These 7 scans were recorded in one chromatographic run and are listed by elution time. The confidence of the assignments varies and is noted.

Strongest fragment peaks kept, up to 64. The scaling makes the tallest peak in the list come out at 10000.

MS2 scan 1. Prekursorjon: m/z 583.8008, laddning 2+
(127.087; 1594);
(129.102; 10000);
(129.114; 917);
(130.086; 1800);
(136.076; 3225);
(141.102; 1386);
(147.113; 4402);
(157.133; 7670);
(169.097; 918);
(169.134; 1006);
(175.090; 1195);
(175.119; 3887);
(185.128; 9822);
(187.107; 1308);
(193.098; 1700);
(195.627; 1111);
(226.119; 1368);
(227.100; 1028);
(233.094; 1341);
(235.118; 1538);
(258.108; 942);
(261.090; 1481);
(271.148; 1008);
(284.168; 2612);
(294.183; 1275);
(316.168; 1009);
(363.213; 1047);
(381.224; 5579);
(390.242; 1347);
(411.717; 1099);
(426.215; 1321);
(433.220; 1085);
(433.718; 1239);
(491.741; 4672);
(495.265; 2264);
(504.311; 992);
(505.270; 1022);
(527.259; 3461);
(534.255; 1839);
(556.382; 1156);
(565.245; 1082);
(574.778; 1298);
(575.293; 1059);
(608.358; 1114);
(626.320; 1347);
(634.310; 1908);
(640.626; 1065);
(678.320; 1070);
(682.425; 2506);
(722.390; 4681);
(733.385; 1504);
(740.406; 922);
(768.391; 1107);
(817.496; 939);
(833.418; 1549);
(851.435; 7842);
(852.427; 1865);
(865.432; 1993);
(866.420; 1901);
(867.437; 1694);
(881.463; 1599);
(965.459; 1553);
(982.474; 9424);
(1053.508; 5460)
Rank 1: IAMENINPHK (99%)
Order taken from the database: none
Fragment ions: y(1)-H2O (129.102), y(1)-NH3 (130.086), y(1) (147.113), a(2) (157.133), b(2) (185.128), int ME-CO (233.094), int PH (235.118), int ME (261.090), y(2) (284.168), b(3) (316.168), y(3)-H2O (363.213), y(3) (381.224), y(7)^2 (426.215), y(8)^2 (491.741), y(4) (495.265), y(9)^2 (527.259), precursor-NH3^2 (575.293), y(5) (608.358), y(6) (722.390), y(7)-H2O (833.418), y(7) (851.435), b(8)-H2O (865.432), y(8)-NH3 (965.459), y(8) (982.474), y(9) (1053.508)

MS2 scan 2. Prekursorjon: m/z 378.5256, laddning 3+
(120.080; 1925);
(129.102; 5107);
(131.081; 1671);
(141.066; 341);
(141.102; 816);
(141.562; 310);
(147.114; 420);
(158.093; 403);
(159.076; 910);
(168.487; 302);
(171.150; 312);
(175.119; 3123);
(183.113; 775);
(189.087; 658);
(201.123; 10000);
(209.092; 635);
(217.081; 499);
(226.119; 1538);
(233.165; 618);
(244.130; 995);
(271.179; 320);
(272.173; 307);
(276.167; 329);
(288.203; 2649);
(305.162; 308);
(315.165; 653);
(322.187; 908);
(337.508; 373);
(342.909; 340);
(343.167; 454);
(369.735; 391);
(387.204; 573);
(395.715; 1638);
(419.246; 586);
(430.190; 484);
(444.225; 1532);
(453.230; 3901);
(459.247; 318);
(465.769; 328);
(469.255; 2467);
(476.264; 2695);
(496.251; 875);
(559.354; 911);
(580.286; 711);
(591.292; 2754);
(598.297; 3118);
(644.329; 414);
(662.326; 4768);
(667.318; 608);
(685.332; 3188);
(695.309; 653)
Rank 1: DLDKADGMIR (99%)
Order taken from the database: D1-L2
Fragment ions: y(1)-NH3 (158.093), y(1) (175.119), a(2) (201.123), int DK (244.130), y(2)-NH3 (271.179), y(2) (288.203), int DKA (315.165), y(7)-NH3^2 (387.204), y(7)^2 (395.715), y(3) (419.246), int DKAD (430.190), y(8)-H2O^2 (444.225), y(8)^2 (453.230), y(4) (476.264), y(5) (591.292), y(6) (662.326)

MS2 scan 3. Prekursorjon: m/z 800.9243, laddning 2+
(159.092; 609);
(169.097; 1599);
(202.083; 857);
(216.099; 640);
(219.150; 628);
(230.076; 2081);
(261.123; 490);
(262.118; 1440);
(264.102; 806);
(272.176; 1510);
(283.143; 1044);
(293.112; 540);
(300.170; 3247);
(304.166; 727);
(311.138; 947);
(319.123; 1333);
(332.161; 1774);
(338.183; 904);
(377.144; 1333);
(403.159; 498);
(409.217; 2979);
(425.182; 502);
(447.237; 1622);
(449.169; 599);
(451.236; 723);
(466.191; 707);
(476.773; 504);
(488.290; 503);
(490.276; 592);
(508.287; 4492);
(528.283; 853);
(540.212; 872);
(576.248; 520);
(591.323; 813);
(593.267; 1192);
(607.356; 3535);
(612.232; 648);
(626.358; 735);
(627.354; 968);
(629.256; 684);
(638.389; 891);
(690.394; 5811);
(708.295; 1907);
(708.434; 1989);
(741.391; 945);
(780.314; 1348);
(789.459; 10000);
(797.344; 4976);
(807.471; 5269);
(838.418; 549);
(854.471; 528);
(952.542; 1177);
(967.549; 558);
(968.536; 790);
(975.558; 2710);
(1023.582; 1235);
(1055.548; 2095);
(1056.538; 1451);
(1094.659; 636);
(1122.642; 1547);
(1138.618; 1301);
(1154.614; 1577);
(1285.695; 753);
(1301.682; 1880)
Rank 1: IWFVSNIDGTHIAK (90%)
Order taken from the database: I1-W2, S5-N6, G9-K14
Fragment ions: immonium W (159.092), a(2) (272.176), b(2) (300.170), b(3) (447.237), y(10)^2 (528.283), y(6) (626.358), y(7) (741.391), y(8) (854.471), y(10) (1055.548), y(11) (1154.614), y(12) (1301.682)

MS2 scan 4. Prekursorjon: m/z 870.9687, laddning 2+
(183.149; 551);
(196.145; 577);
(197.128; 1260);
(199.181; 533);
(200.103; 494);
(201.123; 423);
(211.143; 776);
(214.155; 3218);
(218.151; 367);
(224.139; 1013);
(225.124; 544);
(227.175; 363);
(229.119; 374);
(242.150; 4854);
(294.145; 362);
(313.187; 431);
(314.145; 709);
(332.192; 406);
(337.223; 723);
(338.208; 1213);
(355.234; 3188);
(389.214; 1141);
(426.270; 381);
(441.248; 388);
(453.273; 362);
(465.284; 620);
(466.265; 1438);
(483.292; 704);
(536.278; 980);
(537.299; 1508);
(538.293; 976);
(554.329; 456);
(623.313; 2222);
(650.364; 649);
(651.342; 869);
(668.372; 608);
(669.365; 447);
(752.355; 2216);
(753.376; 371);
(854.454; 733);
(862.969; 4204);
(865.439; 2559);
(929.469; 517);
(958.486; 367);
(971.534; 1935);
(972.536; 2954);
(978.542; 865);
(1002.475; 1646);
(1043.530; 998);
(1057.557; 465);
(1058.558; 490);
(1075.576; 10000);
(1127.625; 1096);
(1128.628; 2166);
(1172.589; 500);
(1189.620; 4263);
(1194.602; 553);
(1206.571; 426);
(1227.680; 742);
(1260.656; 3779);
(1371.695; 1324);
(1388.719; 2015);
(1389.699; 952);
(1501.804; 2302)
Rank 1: EVASQVGVPLQDLMVR (60%); alternatively PVRIMWSQRDPSLR (10%)
Fragment ions, taking the likeliest candidate: a(2) (201.123), b(2) (229.119), y(12)-NH3^2 (669.365), b(8)-NH3 (753.376), y(8) (971.534), y(10) (1127.625)

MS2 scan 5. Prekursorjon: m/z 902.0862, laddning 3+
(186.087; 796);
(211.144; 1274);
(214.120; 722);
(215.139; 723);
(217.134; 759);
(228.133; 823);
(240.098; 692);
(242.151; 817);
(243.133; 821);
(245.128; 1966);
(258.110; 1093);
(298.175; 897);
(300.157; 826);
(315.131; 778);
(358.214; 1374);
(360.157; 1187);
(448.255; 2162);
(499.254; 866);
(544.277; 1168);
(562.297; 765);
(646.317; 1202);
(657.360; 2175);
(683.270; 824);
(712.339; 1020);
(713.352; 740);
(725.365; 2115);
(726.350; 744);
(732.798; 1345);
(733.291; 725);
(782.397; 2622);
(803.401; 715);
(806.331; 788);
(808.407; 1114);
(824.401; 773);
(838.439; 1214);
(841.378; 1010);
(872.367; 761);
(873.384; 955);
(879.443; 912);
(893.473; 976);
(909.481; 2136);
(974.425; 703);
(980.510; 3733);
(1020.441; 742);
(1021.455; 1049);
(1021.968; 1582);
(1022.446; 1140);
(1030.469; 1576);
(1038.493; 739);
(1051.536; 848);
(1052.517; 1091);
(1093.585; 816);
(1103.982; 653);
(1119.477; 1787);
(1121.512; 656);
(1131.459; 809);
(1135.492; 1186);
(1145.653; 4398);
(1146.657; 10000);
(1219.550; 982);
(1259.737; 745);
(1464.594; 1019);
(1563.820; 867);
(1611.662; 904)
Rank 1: VNNVFDHFSDC[+57.0215]EFLAALYNPFGK (90%)
Order taken from the database: V1-N2, N3-E12, P20-K23
Fragment ions: b(2) (214.120), y(4) (448.255), y(5) (562.297), y(6) (725.365), b(12)^2 (732.798), b(13)^2 (806.331), y(7) (838.439), y(8) (909.481), y(9) (980.510), y(10) (1093.585), b(12) (1464.594), b(13) (1611.662)

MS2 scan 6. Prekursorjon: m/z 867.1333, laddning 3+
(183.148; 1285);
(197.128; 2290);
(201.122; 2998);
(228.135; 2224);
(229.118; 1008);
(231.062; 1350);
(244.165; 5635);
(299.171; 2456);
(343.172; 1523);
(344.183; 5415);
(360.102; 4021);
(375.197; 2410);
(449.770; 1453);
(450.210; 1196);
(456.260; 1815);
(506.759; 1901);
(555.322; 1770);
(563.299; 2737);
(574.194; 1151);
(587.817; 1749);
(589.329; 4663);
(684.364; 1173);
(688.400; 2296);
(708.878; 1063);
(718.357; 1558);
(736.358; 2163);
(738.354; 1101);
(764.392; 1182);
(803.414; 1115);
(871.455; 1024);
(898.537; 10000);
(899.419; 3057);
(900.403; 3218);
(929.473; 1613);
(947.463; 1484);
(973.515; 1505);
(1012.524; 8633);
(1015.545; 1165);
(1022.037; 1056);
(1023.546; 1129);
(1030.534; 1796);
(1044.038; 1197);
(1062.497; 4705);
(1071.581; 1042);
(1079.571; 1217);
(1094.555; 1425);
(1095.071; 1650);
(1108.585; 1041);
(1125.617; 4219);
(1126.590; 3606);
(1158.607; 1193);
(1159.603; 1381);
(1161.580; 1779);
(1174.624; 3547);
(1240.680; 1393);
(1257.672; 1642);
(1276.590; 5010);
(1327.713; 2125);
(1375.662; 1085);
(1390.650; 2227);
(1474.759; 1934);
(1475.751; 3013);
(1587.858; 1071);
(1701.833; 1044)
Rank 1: ESHPATIYILFSDLNPLVTLGGNK (90%)
Order taken from the database: E1-I7, D13-N15, P16-L17, T19-L20, G21-K24
Fragment ions: int LGG (228.135), y(4) (375.197), y(9)^2 (449.770), b(8)^2 (450.210), b(9)^2 (506.759), b(10)^2 (563.299), y(6) (589.329), y(7) (688.400), b(7)-H2O (718.357), b(7) (736.358), y(9) (898.537), b(8) (899.419), b(9) (1012.524), y(12) (1240.680), y(13) (1327.713), y(15) (1587.858), b(15) (1701.833)

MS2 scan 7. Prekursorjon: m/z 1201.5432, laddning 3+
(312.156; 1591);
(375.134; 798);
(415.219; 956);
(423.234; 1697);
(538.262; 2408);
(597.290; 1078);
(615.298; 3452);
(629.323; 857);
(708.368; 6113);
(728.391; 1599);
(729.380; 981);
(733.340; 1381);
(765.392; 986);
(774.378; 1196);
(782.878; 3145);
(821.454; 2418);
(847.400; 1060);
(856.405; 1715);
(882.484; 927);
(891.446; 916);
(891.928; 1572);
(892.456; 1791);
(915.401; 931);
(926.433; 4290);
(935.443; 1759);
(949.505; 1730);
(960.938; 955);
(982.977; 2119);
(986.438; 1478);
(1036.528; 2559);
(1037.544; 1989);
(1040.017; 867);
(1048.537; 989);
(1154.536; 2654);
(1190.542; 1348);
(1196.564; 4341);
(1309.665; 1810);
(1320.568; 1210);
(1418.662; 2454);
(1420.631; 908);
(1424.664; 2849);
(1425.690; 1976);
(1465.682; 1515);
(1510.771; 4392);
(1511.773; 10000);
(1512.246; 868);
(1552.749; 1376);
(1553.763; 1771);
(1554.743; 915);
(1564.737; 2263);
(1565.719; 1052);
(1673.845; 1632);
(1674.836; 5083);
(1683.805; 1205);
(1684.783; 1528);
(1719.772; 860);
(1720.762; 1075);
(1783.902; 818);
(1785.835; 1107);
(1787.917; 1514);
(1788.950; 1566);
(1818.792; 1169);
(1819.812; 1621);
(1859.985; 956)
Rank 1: EMADAFHLAGFEVWDVTMQDLC[+57.0215]SGAIGLDTFR (98%)
Order taken from the database: E1-L8, G10-F11, E12-V13, W14-D15, G24-A25, G27-L28, T30-R32
Fragment ions: int MQD (375.134), y(3) (423.234), y(4) (538.262), y(6) (708.368), y(7) (821.454), b(8) (915.401), y(9) (949.505), b(9) (986.438), y(10) (1036.528), b(11) (1190.542), y(11) (1196.564), y(12) (1309.665), b(13) (1418.662), y(13) (1424.664), y(14) (1552.749), y(14) isotope (1553.763), y(15) (1683.805), b(15) (1719.772), b(15) isotope (1720.762), b(16) (1818.792)

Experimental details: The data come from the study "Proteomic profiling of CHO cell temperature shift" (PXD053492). The origin of the sample is Cricetulus griseus. Conditions of this sample: strain: CHO-K1 (monoclonal antibody producing); material: cells; medium: SFM-II; treatment: 37 °C (no shift). Enzyme: trypsin. Data were collected with HCD fragmentation on Orbitrap Eclipse.